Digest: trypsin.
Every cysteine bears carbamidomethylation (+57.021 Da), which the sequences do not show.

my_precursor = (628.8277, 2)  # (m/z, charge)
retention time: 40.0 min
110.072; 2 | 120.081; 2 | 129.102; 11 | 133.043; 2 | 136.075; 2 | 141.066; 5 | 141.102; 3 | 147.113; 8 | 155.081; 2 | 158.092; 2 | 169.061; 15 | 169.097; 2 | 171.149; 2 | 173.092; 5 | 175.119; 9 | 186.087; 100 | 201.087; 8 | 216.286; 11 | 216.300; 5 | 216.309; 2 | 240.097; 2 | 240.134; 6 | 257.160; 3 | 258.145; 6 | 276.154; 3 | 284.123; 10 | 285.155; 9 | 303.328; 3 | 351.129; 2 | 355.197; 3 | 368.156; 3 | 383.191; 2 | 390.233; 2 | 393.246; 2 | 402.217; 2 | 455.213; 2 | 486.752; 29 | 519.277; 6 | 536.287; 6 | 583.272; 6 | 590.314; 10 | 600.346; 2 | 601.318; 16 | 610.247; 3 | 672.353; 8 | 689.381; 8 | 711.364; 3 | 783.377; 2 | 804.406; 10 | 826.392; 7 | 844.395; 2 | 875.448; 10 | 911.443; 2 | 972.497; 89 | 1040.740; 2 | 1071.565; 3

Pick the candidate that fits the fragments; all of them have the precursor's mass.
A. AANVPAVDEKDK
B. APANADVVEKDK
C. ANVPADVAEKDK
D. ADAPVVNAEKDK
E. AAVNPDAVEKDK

C.

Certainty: confident
Matched peaks:
m/z 147.113: y1
m/z 390.233: y3
m/z 519.277: y4
m/z 590.314: y5
m/z 689.381: y6
m/z 804.406: y7
m/z 875.448: y8
m/z 972.497: y9
m/z 486.752: y9^2+
m/z 1071.565: y10
m/z 536.287: y10^2+
m/z 186.087: b2
m/z 285.155: b3
m/z 129.102: y1-H2O
m/z 672.353: y6-NH3
m/z 169.061: b2-NH3
m/z 158.092: a2
m/z 257.160: a3
m/z 141.102: internal PA-CO
m/z 169.097: internal PA
m/z 173.092: internal AE-CO
m/z 201.087: internal AE
m/z 240.134: internal EK-H2O
m/z 258.145: internal EK
m/z 284.123: internal PAD
m/z 383.191: internal VPAD
m/z 583.272: internal PADVAE